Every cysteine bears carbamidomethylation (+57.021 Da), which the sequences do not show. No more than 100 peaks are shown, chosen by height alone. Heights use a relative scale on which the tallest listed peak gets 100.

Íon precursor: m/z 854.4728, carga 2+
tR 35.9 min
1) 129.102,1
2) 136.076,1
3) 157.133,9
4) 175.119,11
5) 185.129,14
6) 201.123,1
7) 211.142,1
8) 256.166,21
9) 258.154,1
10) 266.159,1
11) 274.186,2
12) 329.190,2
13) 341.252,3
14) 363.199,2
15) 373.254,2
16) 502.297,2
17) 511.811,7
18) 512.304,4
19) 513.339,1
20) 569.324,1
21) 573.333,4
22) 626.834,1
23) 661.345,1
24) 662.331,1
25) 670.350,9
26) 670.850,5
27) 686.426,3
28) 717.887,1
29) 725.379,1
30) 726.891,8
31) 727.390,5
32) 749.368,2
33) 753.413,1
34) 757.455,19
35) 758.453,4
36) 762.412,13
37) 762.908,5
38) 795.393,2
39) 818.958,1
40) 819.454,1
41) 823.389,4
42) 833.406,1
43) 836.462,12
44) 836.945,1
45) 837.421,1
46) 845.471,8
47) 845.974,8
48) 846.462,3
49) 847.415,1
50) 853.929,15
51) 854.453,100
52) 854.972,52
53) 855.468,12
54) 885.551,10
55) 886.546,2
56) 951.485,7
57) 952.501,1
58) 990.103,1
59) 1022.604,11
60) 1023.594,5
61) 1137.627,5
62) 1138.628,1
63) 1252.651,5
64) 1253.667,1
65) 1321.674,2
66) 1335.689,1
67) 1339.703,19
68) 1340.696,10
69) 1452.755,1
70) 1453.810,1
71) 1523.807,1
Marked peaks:
175.12  y1
274.19  y2
373.25  y3
502.30  y4
573.33  y5
686.43  y6
757.46  y7
885.55  y8
1022.60  y9
511.81  y9^2
1137.63  y10
569.32  y10^2
1252.65  y11
626.83  y11^2
1339.70  y12
670.35  y12^2
1452.76  y13
726.89  y13^2
1523.81  y14
762.41  y14^2
818.96  y15^2
185.13  b2
256.17  b3
823.39  b8
951.49  b9
1335.69  b13
717.89  b14^2
1321.67  y12-H2O
661.35  y12-H2O^2
753.41  y14-H2O^2
157.13  a2
795.39  a8
845.47  precursor-H2O^2
201.12  int IS
266.16  int HK
670.85  y12^2+i
727.39  y13^2+i
758.45  y7+i
762.91  y14^2+i
819.45  y15^2+i
845.97  precursor-H2O^2+i
1138.63  y10+i
1340.70  y12+i
Candidates, best first:
1. ALAISDDHKALAEVVR, high
Molecular formula: C74H126N22O24
Calculated mass: 1706.9315 Da
Share of listed intensity explained: 52%
Bond coverage: 15 of 15
Protein: Acyl-CoA dehydrogenase (FRAAL3976, Q0RIP9)
Taxon: Frankia alni
Measured neutral mass: 1706.931 Da
Specificity: one end was not made by the enzyme

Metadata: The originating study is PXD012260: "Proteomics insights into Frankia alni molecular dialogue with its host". Organism of origin: Frankia alni ACN14a. Conditions of this sample: strain: ACN14a. The protein sample was treated with trypsin for digestion. The instrument used was Q Exactive.